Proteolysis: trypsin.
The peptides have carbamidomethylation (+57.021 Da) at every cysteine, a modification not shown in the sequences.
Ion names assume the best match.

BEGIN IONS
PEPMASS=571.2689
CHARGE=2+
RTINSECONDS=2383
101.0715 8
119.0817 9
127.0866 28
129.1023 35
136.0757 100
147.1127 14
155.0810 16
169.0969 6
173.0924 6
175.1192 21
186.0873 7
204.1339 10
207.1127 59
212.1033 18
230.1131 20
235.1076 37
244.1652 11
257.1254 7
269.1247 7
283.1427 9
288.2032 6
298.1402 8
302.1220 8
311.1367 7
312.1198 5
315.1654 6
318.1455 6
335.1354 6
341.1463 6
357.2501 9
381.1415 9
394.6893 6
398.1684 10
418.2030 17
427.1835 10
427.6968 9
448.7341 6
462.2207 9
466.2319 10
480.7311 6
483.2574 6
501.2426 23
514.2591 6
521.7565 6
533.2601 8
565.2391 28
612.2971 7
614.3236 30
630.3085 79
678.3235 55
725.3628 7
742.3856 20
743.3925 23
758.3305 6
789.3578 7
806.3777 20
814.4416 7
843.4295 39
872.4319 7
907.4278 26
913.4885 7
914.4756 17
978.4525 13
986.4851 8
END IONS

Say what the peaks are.
mz,ion
175.1192,y1+ +R
418.2030,y3+ +NE
565.2391,y4+ +M(+15.99)
678.3235,y5+ +L
806.3777,y6+ +Q
907.4278,y7+ +T
235.1076,b2+ +YA
501.2426,y4-CH4SO+
614.3236,y5-CH4SO+
742.3856,y6-CH4SO+
789.3578,y6-NH3+
394.6893,y6-H2O++
843.4295,y7-CH4SO+
480.7311,y8-H2O++
318.1455,b3-H2O+
207.1127,a2+
101.0715,immonium Q
136.0757,immonium Y

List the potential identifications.
YATQLM(+15.99)NER
ID confidence: 99%

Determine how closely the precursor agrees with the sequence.
A theoretical m/z of 571.2690 puts the error at -0.1 ppm.

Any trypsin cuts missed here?
No, none.

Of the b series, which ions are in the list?
b2.